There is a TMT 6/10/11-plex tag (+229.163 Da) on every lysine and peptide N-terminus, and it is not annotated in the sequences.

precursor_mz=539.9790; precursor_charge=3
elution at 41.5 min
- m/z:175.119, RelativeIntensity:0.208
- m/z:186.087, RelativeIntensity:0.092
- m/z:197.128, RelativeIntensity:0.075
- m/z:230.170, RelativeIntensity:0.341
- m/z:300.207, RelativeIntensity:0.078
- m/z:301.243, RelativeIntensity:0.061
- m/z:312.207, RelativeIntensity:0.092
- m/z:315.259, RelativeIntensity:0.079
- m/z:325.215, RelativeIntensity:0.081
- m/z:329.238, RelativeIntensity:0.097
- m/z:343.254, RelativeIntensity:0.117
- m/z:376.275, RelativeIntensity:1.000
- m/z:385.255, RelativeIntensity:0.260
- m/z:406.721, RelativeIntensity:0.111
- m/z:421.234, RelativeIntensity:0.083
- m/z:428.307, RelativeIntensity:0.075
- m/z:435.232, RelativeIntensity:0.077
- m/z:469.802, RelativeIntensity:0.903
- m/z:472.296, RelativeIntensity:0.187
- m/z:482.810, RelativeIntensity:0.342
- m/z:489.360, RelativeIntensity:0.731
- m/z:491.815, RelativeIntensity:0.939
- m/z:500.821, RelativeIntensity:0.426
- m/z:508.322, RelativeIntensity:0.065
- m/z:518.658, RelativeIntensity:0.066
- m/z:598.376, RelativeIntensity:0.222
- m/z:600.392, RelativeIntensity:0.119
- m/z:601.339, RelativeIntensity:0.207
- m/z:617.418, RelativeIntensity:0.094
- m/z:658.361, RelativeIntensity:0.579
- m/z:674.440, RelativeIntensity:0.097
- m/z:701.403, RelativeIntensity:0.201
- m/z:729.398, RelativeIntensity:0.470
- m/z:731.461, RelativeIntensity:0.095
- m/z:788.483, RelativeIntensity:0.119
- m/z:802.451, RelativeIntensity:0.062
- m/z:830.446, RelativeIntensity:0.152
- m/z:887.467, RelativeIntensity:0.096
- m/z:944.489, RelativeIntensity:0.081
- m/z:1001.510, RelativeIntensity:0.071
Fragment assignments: y1 at 376.275, y2 at 489.360, y3 at 617.418, y4 at 674.440, y5 at 731.461, y6 at 788.483, b1 at 343.254, b2 at 472.296, b3 at 601.339, b4 at 658.361, b5 at 729.398, b6 at 830.446, b7 at 887.467, b8 at 944.489, b9 at 1001.510, y3-NH3 at 600.392, a1 at 315.259, a5 at 701.403, a6 at 802.451, internal GQ at 186.087, tag ion at 230.170
Proposed sequence: IEEGATGGGQLK
Chance of being right: 0.99
PTMs: only the fixed ones | Formula: C64[13C]8H122N16[15N]2O23 | Mass error: +0.8 ppm | Matched intensity: 54% | Cleavages seen: 11 of 11 | Protein's organism: Drosophila melanogaster | Measured neutral mass: 1616.915 Da

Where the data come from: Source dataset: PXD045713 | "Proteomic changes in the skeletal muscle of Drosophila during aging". organism=Drosophila melanogaster. Recorded for this sample: run type: fraction series; strain: w1118; material: thorax (skeletal muscle), male; mixed conditions: age 1 week and 8 weeks; fraction: 10. Protease: trypsin. Instrument: Orbitrap Fusion; fragmentation: HCD.